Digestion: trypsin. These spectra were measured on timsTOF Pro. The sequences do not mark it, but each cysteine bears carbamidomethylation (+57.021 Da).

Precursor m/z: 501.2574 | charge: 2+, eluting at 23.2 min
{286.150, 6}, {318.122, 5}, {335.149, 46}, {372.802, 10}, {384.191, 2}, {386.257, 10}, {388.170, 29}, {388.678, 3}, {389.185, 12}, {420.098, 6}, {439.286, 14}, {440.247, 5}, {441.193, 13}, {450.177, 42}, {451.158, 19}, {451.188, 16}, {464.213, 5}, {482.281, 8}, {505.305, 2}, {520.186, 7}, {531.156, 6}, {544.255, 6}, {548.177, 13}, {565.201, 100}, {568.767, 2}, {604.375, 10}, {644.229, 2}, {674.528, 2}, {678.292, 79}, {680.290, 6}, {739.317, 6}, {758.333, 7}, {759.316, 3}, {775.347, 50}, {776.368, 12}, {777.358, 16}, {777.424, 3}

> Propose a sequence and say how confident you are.
LLPLN(deam)DCR
Probability correct: 0.95

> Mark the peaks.
y2: 335.149
y3: 450.177
y4: 565.201
y5: 678.292
y6: 775.347
y6²⁺: 388.170
y2-NH3: 318.122
y4-NH3: 548.177

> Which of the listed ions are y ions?
y2, y3, y4, y5 and y6.